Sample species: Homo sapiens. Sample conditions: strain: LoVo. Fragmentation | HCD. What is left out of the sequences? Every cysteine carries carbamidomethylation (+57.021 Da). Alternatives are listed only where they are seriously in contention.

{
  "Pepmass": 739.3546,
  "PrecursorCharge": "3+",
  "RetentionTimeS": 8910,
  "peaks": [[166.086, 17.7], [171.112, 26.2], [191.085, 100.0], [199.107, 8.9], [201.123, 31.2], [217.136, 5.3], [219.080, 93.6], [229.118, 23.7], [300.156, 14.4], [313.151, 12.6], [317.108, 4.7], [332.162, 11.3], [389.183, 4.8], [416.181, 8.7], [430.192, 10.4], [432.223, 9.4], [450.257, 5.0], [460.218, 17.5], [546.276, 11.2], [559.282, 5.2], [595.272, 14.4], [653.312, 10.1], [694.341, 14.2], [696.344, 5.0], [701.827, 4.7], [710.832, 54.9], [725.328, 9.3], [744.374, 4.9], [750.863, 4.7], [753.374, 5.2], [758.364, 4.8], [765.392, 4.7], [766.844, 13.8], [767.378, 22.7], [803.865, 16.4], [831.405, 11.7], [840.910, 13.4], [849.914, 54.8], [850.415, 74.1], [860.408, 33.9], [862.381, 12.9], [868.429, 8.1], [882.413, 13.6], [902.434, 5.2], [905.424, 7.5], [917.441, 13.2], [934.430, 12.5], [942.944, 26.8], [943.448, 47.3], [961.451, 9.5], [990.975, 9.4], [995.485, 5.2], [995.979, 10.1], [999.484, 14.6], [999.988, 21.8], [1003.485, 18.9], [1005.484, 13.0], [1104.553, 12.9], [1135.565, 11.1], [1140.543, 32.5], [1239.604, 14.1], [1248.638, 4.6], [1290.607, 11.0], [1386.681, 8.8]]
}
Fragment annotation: 166.086 -> y1, 171.112 -> internal-IG, 191.085 -> a2, 199.107 -> internal-PT, 201.123 -> internal-DL-CO, 219.080 -> b2, 229.118 -> internal-DL, 300.156 -> internal-IGE, 313.151 -> internal-PTN, 317.108 -> internal-GSGD, 332.162 -> b3, 389.183 -> b4, 460.218 -> internal-PTNF, 559.282 -> internal-PTNFV, 595.272 -> y6, 694.341 -> y7, 696.344 -> internal-PTNFVH, 750.863 -> y14^2, 831.405 -> y8, 840.910 -> y16-H2O^2, 849.914 -> y16^2, 850.415 -> y16^2 13C, 902.434 -> y9, 905.424 -> y17-H2O^2, 934.430 -> y18-NH3^2, 942.944 -> y18^2, 943.448 -> y18^2 13C, 990.975 -> y19-NH3^2, 999.484 -> y19^2, 999.988 -> y19^2 13C, 1003.485 -> y10, 1140.543 -> y11, 1239.604 -> y12, 1386.681 -> y13
Match: SMIGEPTNFVHTAHVGSGDLF, high
Modifications: none
Formula: C98H146N26O31S
Calculated mass: 2215.0368 Da
Matched intensity: 68%
Source protein: CDC42 small effector protein 2 (CDC42SE2, Q9NRR3)
Location: 27-47
Taxon: Homo sapiens
Residues whose order the peaks leave open: S1-M2, P6-T7, G16-L20